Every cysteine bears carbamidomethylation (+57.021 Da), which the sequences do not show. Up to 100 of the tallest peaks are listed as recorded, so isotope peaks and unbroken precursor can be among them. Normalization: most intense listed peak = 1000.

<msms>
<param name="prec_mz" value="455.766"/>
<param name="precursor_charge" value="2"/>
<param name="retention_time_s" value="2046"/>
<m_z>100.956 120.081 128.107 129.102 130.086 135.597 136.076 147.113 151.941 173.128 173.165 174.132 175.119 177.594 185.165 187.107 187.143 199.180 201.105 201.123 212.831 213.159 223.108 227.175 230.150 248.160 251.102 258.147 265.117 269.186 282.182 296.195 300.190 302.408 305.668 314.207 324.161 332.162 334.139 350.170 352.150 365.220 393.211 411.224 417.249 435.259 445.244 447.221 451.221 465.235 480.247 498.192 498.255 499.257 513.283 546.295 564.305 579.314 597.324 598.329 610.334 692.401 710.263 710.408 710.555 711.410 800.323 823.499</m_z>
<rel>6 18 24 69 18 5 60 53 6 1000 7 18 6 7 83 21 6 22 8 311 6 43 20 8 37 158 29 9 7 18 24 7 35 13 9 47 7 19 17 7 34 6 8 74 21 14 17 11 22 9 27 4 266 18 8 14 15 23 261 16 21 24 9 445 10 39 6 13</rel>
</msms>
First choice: SLLVSYTK, confident, 99%
Chemical formula: C42H71N9O13
Bonds covered: 7 of 7
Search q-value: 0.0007
Protein match: Vitamin D-binding protein (GC, P02774)
Protein positions: 173-180
Measured neutral mass: 909.517 Da
Order taken from the database: none
Peaks accounted for: y1 +K 147.113; y2 +T 248.160; y3 +Y 411.224; y4 +S 498.255; y5 +V 597.324; y6 +L 710.408; y7 +L 823.499; b2 +SL 201.123; b3 +L 314.207; y1-H2O 129.102; y1-NH3 130.086; y2-H2O 230.150; y3-H2O 393.211; y4-H2O 480.247; y5-H2O 579.314; y6-H2O 692.401; b3-H2O 296.195; a2 173.128; internal LV-CO 185.165; internal VS 187.107; internal LL-CO 199.180; internal LV 213.159; internal SY-CO 223.108; internal LL 227.175; internal SY 251.102; internal YT 265.117; internal LVS-H2O 282.182; internal LVS 300.190; internal VSY-H2O 332.162; internal SYT-H2O 334.139; internal VSY 350.170; internal SYT 352.150; internal VSYT 451.221; immonium Y 136.076; a2 isotope 174.132; y4 isotope 499.257; y5 isotope 598.329; y6 isotope 711.410

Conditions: Sample species: Homo sapiens. The sample: material: synovial fluid; clinical group: knee osteoarthritis. Cleavage enzyme: trypsin. Which instrument and fragmentation? Q Exactive HF-X and HCD.